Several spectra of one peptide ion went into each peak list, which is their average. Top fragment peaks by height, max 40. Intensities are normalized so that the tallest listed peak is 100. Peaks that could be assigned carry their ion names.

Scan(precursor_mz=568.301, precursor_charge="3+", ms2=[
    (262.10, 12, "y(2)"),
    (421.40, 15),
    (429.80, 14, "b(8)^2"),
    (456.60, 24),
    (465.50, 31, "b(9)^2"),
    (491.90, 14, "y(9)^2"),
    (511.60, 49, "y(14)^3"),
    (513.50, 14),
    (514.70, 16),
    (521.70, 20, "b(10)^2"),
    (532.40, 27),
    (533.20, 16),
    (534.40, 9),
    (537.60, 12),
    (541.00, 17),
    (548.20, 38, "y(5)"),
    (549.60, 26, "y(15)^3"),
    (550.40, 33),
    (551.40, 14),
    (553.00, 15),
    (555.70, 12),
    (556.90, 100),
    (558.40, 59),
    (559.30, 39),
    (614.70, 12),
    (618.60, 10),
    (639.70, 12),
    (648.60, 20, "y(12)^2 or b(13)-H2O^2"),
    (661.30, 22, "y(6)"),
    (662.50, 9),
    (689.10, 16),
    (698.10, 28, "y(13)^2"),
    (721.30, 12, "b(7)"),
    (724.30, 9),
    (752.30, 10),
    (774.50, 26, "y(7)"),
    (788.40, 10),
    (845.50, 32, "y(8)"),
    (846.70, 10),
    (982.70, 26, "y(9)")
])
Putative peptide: GNHVEALHALLSAQDK (0.99)
Mods: none; Monoisotopic mass: 1701.8798 Da; Matched intensity: 42%; From protein: Glycerophosphocholine phosphodiesterase gde1 (gde1, Q9C104); Protein positions: 368-383; Order not fixed by the main ion series: V4-L7, S12-Q14, D15-K16

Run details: The origin of the sample is Schizosaccharomyces pombe. Fragmentation by CID. The fragment scans are low resolution (about ±0.5 m/z).